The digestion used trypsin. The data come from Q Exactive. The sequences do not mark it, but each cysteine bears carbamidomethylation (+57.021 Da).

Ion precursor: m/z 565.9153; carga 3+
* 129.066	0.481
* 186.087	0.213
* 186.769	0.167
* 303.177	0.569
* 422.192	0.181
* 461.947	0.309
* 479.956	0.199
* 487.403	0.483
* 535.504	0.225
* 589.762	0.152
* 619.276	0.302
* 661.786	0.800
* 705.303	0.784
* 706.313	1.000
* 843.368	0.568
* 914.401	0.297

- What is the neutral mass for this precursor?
  From (m/z − 1.00728) × 3 we get 1694.724 Da.

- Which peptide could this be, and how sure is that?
  AGGTSGSTYAHSGGSDGAR - secure

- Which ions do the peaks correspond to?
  {"y3 +GAR": 303.177, "y8": 706.313, "y9 +H": 843.368, "y9 2+": 422.192, "y10 +A": 914.401, "y12 2+ +TY": 589.762, "y14 2+ +GS": 661.786, "y15 2+ +S": 705.303, "b2 +AG": 129.066, "b3 +G": 186.087, "b8": 619.276}

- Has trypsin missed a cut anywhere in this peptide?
  No, none.

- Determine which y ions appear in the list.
  y3, y8, y9, y10, y12, y14 and y15.

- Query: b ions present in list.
  b2, b3 and b8.